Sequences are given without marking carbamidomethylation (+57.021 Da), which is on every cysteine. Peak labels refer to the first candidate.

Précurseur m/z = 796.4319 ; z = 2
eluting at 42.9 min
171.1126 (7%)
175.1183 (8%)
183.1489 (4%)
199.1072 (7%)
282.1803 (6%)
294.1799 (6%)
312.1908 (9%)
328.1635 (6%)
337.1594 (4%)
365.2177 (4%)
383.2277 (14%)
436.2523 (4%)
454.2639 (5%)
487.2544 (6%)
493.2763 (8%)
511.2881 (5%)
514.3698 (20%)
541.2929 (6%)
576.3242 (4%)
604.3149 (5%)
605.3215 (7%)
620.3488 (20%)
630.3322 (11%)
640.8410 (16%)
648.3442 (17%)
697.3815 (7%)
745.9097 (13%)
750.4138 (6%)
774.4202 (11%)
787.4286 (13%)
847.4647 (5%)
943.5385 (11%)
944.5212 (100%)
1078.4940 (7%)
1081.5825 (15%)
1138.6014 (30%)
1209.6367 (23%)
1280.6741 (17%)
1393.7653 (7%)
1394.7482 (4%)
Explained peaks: a_2 (171.1126) | y_1 (175.1183) | b_2 (199.1072) | int PIA (282.1803) | b_3-H2O (294.1799) | b_3 (312.1908) | int AAGH (337.1594) | b_4-H2O (365.2177) | b_4 (383.2277) | b_5-H2O (436.2523) | b_5 (454.2639) | b_6-H2O (493.2763) | b_6 (511.2881) | y_4 (514.3698) | y_9++ (541.2929) | y_11++ (605.3215) | a_7 (620.3488) | b_7-H2O (630.3322) | y_12++ (640.8410) | b_7 (648.3442) | y_13++ (697.3815) | y_14++ (745.9097) | parent-H2O++ (787.4286) | y_7 (847.4647) | y_8 (944.5212) | b_11 (1078.4940) | y_9 (1081.5825) | y_10 (1138.6014) | y_11 (1209.6367) | y_12 (1280.6741) | y_13 (1393.7653)
Matches:
1. TPIAAGHPSMN[Deamidated]LLLR (confident)
Elemental formula: C70H118N20O20S
Theoretical neutral mass: 1590.8552 Da
Precursor mass error: -3.7 ppm
Bonds covered: 10 of 14
Protein match: Isocitrate dehydrogenase [NAD] subunit alpha, mitochondrial (IDH3A, P50213)
Neutral mass: 1590.849 Da

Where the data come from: Derived from Homo sapiens. The proteins were cleaved with trypsin. The peptide ions were fragmented by HCD.